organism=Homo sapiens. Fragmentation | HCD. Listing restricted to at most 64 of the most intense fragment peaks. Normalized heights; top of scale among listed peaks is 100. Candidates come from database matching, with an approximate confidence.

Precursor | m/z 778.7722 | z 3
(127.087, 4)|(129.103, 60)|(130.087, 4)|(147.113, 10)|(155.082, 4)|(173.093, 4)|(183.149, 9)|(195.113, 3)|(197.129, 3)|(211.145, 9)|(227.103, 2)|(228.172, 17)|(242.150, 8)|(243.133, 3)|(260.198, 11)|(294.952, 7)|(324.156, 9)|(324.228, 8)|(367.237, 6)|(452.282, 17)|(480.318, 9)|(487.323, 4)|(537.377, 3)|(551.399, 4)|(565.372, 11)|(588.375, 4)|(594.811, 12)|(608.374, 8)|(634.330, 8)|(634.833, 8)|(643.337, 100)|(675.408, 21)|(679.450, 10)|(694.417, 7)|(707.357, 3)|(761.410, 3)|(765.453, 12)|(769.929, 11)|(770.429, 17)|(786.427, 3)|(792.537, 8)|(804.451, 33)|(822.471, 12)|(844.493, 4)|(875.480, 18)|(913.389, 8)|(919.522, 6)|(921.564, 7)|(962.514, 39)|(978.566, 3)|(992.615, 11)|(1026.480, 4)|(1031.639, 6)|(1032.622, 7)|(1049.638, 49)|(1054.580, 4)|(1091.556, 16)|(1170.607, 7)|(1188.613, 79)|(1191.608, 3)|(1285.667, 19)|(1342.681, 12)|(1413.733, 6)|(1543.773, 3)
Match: VKPLLQIEAGPPESAESTNILK, 99%
Modifications: none; Molecular formula: C104H176N26O34; Theoretical neutral mass: 2333.2842 Da; Precursor mass error: +4.5 ppm; Matched intensity: 83%; Backbone bonds with an ion: 17 of 21; Protein's organism: Homo sapiens; Order not shown by the fragments: V1-K2, P3-L5, N19-I20
Matched peaks:
(127.087, 4) int. GP-CO|(129.103, 60) y1-H2O|(130.087, 4) y1-NH3|(147.113, 10) y1|(155.082, 4) int. GP|(173.093, 4) n/a|(183.149, 9) n/a|(195.113, 3) int. PP|(197.129, 3) n/a|(211.145, 9) b2-NH3|(227.103, 2) int. PE|(228.172, 17) b2|(242.150, 8) int. LQ|(243.133, 3) int. IE|(260.198, 11) y2|(294.952, 7) n/a|(324.156, 9) int. PPE|(324.228, 8) int. PLL|(367.237, 6) n/a|(452.282, 17) b8-H2O 2+|(480.318, 9) n/a|(487.323, 4) y4|(537.377, 3) n/a|(551.399, 4) b5|(565.372, 11) int. PLLQI|(588.375, 4) y5|(594.811, 12) y11 2+|(608.374, 8) n/a|(634.330, 8) y12-H2O 2+|(634.833, 8) y12-NH3 2+|(643.337, 100) y12 2+|(675.408, 21) y6|(679.450, 10) b6|(694.417, 7) int. PLLQIE|(707.357, 3) y14 2+|(761.410, 3) n/a|(765.453, 12) n/a|(769.929, 11) n/a|(770.429, 17) n/a|(786.427, 3) y7-H2O|(792.537, 8) b7|(804.451, 33) y7|(822.471, 12) n/a|(844.493, 4) n/a|(875.480, 18) y8|(913.389, 8) n/a|(919.522, 6) n/a|(921.564, 7) b8|(962.514, 39) y9|(978.566, 3) n/a|(992.615, 11) b9|(1026.480, 4) n/a|(1031.639, 6) b10-H2O|(1032.622, 7) b10-NH3|(1049.638, 49) b10|(1054.580, 4) n/a|(1091.556, 16) y10|(1170.607, 7) y11-H2O|(1188.613, 79) y11|(1191.608, 3) n/a|(1285.667, 19) y12|(1342.681, 12) y13|(1413.733, 6) y14|(1543.773, 3) n/a